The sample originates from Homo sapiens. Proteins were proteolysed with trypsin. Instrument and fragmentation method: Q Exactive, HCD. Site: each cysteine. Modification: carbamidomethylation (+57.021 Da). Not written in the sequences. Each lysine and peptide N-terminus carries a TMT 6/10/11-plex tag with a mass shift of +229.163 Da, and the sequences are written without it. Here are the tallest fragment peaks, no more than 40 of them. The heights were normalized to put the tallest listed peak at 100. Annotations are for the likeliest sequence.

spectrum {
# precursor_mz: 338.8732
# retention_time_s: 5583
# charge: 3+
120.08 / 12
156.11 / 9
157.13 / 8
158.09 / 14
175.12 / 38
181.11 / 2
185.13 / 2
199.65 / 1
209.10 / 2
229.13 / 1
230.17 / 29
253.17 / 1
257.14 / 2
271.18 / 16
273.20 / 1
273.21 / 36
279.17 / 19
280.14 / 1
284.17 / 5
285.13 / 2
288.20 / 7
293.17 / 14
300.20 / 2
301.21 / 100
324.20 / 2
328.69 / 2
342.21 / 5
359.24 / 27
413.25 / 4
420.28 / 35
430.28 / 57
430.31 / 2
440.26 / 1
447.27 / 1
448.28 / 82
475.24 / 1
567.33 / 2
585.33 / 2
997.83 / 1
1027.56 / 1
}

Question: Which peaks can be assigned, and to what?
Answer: 120.08 Imm-F | 157.13 internal AL-CO | 158.09 y1-NH3 | 175.12 y1 | 181.11 internal HA-CO | 185.13 internal AL | 209.10 internal HA | 230.17 tag ion | 257.14 internal FH-CO | 271.18 y2-NH3 | 273.21 a1 | 280.14 internal HAA | 284.17 y5^2+ | 285.13 internal FH | 288.20 y2 | 293.17 b3^2+ | 301.21 b1 | 328.69 b4^2+ | 342.21 y3-NH3 | 359.24 y3 | 413.25 y4-NH3 | 420.28 a2 | 430.28 y4 | 448.28 b2 | 567.33 y5 | 585.33 b3

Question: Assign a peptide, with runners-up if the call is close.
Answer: AFHAALR
P(correct): 0.99
Alternatives: none

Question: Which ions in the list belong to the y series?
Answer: y1, y2, y3, y4 and y5.